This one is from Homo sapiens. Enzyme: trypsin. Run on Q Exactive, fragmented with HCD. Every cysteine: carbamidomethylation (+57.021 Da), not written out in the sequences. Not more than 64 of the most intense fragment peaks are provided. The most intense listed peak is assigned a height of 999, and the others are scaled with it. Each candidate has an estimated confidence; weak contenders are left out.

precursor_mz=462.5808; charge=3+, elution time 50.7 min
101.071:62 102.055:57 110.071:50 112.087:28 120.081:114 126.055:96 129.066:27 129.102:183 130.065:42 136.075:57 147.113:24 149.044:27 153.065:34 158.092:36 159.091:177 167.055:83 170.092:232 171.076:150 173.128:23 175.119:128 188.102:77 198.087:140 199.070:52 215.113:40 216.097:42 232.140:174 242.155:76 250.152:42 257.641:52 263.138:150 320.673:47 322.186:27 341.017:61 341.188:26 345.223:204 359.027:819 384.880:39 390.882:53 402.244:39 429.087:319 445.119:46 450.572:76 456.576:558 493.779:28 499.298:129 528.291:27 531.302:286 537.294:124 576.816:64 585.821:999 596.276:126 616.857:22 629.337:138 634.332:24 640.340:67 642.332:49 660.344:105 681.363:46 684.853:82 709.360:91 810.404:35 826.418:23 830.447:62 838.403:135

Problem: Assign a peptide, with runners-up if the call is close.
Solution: {"QSPSRGLEWLGR": 0.99}

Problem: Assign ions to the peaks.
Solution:
* 585.821 = y10++
* 456.576 = precursor-H2O+++
* 531.302 = y4
* 345.223 = y3
* 159.091 = immonium W
* 232.140 = y2
* 198.087 = b2-H2O
* 629.337 = y11++
* 838.403 = b8-NH3
* 175.119 = y1
* 596.276 = b6-NH3
* 537.294 = y9++
* 660.344 = y5
* 709.360 = b7-NH3
* 188.102 = a2
* 640.340 = PSRGLE internal
* 576.816 = y10-H2O++
* 830.447 = y7
* 101.071 = a1
* 102.055 = immonium E
* 390.882 = y10+++
* 257.641 = y4-NH3++
* 199.070 = b2-NH3
* 642.332 = y5-H2O
* 216.097 = b2
* 215.113 = y2-NH3
* 158.092 = y1-NH3
* 493.779 = y8++
* 112.087 = immonium R-NH3
* 528.291 = y9-H2O++